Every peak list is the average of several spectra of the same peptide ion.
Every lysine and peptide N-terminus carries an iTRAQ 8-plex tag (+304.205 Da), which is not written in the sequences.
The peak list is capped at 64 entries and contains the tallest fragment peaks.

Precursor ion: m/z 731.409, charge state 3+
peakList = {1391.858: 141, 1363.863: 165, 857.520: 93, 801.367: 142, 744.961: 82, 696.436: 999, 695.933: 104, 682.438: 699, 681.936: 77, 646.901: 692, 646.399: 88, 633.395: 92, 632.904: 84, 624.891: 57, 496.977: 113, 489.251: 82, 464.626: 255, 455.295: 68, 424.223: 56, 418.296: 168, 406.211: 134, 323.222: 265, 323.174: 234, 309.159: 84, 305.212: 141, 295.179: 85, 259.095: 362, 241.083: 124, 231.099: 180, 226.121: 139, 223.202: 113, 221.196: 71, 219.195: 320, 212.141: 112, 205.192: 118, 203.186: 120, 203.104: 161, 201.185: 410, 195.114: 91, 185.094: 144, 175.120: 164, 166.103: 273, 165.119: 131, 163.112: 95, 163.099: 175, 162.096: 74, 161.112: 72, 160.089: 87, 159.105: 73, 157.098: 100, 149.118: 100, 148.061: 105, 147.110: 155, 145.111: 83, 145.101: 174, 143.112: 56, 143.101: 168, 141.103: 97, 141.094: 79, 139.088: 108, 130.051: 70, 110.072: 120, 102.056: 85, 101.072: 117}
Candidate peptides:
#1 RKPSGTGVPPQTTEE (confidence 90%)
Chemical formula: C80[13C]14H158N26[15N]2O31
Protein match: ATP-dependent RNA helicase SrmB (srmB, P21507)
Taxon: Escherichia coli
Residues the ladder does not order: R1-G7, P10-Q11, T12-E14
Annotation: y1 +E = 148.061; y7 = 801.367; b7++ = 646.901; b8 +V = 1391.858; b8++ = 696.436; b9++ +P = 744.961; b11++ +PQ = 857.520; y1-H2O = 130.051; y2-H2O = 259.095; a8 = 1363.863; int PPQ = 323.174; int PPQT = 424.223; imm(Q) = 101.072; imm(E) = 102.056; cleaved tag = 305.212

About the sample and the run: The specimen is from Escherichia coli. The fragmentation method was HCD.